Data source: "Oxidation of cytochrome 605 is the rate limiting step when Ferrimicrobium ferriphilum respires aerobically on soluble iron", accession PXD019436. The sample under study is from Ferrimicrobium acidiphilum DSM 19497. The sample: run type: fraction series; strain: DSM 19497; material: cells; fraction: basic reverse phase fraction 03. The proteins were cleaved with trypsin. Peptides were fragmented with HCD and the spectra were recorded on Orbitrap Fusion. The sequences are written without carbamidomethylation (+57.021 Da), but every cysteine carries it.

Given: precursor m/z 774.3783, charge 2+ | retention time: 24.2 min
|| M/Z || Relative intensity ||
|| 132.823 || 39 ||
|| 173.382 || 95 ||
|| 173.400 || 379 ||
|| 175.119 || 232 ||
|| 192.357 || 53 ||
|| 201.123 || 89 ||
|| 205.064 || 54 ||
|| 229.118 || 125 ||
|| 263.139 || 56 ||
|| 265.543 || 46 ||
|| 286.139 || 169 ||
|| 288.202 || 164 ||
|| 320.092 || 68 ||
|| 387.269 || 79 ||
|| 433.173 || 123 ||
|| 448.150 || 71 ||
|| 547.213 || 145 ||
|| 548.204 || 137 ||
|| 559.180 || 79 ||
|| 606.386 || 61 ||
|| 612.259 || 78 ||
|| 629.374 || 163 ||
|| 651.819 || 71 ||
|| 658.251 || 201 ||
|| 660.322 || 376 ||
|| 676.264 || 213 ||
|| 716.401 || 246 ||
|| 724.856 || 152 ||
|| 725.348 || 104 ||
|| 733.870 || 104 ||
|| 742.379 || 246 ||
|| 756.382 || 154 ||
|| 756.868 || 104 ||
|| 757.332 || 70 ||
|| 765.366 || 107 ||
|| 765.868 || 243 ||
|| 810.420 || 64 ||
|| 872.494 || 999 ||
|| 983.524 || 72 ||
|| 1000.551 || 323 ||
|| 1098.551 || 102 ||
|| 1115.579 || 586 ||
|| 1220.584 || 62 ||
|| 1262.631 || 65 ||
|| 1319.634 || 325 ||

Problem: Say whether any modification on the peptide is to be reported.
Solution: Yes, record oxidation on M4.

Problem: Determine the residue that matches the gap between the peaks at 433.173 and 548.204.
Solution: Peak-to-peak difference 115.031; matches aspartate (D), residue mass 115.027.

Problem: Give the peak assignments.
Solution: 175.119 y1 +R; 288.202 y2 +I; 387.269 y3 +V; 629.374 y5 +NQ; 716.401 y6 +S; 872.494 y8 +VG; 1000.551 y9 +Q; 1115.579 y10 +D; 1319.634 y12 +GM[Oxidation]; 660.322 y12++; 229.118 b2 +VE; 286.139 b3 +G; 433.173 b4 +M[Oxidation]; 548.204 b5 +D; 676.264 b6 +Q; 983.524 y9-NH3; 1098.551 y10-NH3; 612.259 b6-CH4SO; 658.251 b6-H2O; 201.123 a2; 742.379 precursor-CH4SO++; 765.366 precursor-H2O++; 765.868 precursor-NH3++; 205.064 internal GM[Oxidation]; 320.092 internal GM[Oxidation]D; 448.150 internal GM[Oxidation]DQ

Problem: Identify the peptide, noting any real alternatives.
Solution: VEGM[Oxidation]DQVGSNQVIR (prob. 99%)